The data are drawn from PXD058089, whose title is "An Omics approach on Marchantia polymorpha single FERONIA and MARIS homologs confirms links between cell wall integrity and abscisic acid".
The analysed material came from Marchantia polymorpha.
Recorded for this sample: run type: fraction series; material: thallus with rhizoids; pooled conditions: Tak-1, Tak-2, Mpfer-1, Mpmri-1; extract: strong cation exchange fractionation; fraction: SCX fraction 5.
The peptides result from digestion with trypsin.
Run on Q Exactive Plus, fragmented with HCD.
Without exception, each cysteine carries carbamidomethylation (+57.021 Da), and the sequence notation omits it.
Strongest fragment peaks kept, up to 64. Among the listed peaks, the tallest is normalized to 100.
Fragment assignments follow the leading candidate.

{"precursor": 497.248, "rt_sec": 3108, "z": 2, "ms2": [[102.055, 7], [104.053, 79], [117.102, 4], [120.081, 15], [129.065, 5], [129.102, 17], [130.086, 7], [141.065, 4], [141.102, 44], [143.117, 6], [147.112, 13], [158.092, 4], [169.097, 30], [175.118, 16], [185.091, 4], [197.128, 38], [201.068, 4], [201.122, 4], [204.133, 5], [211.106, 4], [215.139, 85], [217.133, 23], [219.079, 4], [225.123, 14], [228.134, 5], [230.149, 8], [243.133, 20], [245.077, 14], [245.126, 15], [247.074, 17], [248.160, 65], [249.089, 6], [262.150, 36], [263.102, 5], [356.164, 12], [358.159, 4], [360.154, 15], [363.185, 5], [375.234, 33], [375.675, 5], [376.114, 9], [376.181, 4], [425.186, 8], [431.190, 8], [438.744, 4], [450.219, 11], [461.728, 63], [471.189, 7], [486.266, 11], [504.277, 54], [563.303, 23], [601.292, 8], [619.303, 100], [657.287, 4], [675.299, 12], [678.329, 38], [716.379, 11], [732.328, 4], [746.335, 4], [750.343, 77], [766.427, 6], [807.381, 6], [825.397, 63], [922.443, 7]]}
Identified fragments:
y1	147.112
y2	248.160
y3	363.185
y4	450.219
y5	563.303
y6	678.329
y7	825.397
y8	922.443
y8^2	461.728
b2	169.097
b4	431.190
b7	746.335
y1-H2O	129.102
y1-NH3	130.086
y2-H2O	230.149
y7-H2O	807.381
a2	141.102
internal-PFD	360.154
internal-PFDLSD	675.299
imm(F)	120.081
Suggested sequence: APFDLSDTK, probability 99%
Elemental formula: C44H68N10O16
Measured neutral mass: 992.481 Da